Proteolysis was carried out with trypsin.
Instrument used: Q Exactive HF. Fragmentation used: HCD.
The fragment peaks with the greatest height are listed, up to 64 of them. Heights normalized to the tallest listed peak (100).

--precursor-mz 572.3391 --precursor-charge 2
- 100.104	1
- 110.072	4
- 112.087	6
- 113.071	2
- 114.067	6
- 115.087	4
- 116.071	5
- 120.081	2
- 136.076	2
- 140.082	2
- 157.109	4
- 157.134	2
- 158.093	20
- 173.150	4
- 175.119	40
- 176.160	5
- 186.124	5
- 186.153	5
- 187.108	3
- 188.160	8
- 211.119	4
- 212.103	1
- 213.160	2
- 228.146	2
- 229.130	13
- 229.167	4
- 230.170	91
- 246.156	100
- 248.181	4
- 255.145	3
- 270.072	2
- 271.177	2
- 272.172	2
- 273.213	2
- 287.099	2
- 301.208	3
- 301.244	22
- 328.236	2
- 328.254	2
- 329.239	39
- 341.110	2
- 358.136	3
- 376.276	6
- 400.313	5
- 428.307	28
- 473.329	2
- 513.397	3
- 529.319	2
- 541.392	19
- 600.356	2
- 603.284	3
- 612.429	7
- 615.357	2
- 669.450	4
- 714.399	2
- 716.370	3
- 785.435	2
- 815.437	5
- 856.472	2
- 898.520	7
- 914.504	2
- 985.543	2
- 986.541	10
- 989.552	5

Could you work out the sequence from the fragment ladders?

Precursor record: m/z 572.3391 | charge 2+ | neutral mass 1142.664 Da.

Start at 19.018 (water plus a proton) and follow the y series from the C-terminus:
y1 175.119: +156.101 = R
y2 246.156: +71.037 = A
y? 603.284: +357.128 = residues left unassigned
y? 716.370: +113.086 = L/I
y? 815.437: +99.067 = V
What is left from the last y ion to MH+: 328.23 = V with the terminal +229.16

b fragments, read from the N-terminus, starting with one proton (1.007):
b1 329.239: +328.232 = V with the terminal +229.16
b2 428.307: +99.068 = V
b3 541.392: +113.085 = L/I
b4 612.429: +71.037 = A
b5 669.450: +57.021 = G
b7 898.520: +229.070 = tentatively D + N, order unknown
(MH+ - H2O) less the final b ion: 227.14 = tentatively A + R, or L/I + N, or Q + V, order unknown

Result: [+229.1629]-VVLAG{229.070}AR, incomplete where a mass is shown. I and L are not distinguished.

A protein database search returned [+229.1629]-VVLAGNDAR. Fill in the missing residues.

Gap 229.070 -> ND (229.070)
Its calculated mass is 1142.661 Da, and the precursor gives 1142.664.

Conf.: 0.99
Fragment annotation: 112.087 immonium R-NH3, 157.109 y1-H2O, 158.093 y1-NH3, 175.119 y1, 213.160 internal VL, 228.146 y2-H2O, 229.130 y2-NH3, 230.170 cleaved tag, 246.156 y2, 287.099 internal GND, 301.244 a1, 329.239 b1, 358.136 internal AGND, 400.313 a2, 428.307 b2, 513.397 a3, 541.392 b3, 603.284 y6, 612.429 b4, 669.450 b5, 716.370 y7, 815.437 y8, 898.520 b7